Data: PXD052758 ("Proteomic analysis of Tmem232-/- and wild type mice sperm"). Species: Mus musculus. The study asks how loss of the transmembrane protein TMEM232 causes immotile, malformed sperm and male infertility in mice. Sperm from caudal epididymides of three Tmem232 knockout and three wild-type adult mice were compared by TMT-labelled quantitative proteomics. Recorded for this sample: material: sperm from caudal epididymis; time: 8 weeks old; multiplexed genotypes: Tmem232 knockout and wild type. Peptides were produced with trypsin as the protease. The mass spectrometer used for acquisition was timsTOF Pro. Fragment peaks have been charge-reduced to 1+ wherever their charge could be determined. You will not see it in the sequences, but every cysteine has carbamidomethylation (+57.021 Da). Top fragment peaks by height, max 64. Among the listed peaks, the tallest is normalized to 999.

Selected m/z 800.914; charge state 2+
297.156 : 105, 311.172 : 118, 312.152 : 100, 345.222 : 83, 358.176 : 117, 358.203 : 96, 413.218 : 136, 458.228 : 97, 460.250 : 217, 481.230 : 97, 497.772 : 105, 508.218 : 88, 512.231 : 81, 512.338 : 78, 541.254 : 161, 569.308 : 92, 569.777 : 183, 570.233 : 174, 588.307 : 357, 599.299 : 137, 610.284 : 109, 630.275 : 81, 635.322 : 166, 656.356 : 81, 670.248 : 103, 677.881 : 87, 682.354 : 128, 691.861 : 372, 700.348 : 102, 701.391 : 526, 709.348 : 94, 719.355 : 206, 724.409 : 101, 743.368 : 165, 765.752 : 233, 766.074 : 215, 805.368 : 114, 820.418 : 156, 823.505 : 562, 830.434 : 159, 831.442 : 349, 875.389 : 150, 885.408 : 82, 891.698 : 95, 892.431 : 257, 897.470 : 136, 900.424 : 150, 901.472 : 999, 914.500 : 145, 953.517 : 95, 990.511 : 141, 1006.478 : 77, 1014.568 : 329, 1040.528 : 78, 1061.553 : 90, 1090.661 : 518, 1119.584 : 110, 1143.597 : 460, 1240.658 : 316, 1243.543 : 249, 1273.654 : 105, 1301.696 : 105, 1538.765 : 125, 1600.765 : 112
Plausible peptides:
* NTLEEIAELQGDIR: 0.99
Modifications: none; Formula: C67H113N19O26; Intensity explained: 30%; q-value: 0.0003; Protein: Tektin-2 (Tekt2, Q922G7); Observed mass: 1599.813 Da
Matched peaks:
- y(8), 901.472
- y(6), 701.391
- y(10), 1143.597
- y(5), 588.307
- y(4), 460.250
- b(5)-NH3, 570.233
- y(7), 830.434
- b(8), 900.424
- b(3)-H2O, 311.172
- b(6), 700.348
- b(3)-NH3, 312.152
- b(4), 458.228